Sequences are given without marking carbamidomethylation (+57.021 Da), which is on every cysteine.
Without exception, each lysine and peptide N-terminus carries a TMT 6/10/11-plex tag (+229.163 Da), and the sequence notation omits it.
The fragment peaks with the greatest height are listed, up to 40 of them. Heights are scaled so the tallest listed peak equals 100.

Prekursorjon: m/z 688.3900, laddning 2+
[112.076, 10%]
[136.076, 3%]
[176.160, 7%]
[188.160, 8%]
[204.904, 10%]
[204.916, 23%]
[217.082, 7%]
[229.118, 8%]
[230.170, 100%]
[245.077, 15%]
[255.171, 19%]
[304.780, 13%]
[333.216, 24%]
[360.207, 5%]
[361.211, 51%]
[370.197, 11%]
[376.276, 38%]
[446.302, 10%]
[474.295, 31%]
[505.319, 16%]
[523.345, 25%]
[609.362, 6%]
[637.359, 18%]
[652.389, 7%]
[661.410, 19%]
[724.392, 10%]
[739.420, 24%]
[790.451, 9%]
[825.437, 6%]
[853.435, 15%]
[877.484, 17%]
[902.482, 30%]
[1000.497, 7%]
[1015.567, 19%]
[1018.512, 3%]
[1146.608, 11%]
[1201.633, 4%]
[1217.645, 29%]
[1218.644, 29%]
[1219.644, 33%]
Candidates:
  MIYSEFK: very high, 99%
Mods: only the fixed ones; Molecular formula: C59[13C]8H104N10[15N]2O16S; Theoretical neutral mass: 1374.7623 Da; Precursor mass error: +2.3 ppm; Matched intensity: 59%; Precursor neutral mass: 1374.765 Da
Fragment matches: cleaved tag (230.170); b1 (361.211); y1 (376.276); b2 (474.295); y5 (902.482); y2 (523.345); y4 (739.420); a1 (333.216); y6 (1015.567); b3 (637.359); b5 (853.435); b4 (724.392); a2 (446.302); b6 (1000.497); y3 (652.389); int. SE (217.082); a5 (825.437); a3 (609.362); imm Y (136.076)

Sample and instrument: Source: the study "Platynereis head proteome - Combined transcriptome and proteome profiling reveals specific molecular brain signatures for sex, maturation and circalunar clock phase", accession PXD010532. Species of origin: Platynereis dumerilii. The study profiles head proteomes of the marine annelid Platynereis dumerilii across sex, sexual maturation stage (immature, premature, mature) and circalunar phase (new moon versus free-running full moon), alongside transcriptomes from the same samples. A second TMT set compared immature animals at new moon and free-running full moon to confirm the strong lunar regulation of proteins. Sample conditions: material: head; time: immature; mixed in run: new moon and free-running full moon, immature heads. The peptides result from digestion with trypsin. Instrument: Q Exactive (fragmentation by HCD).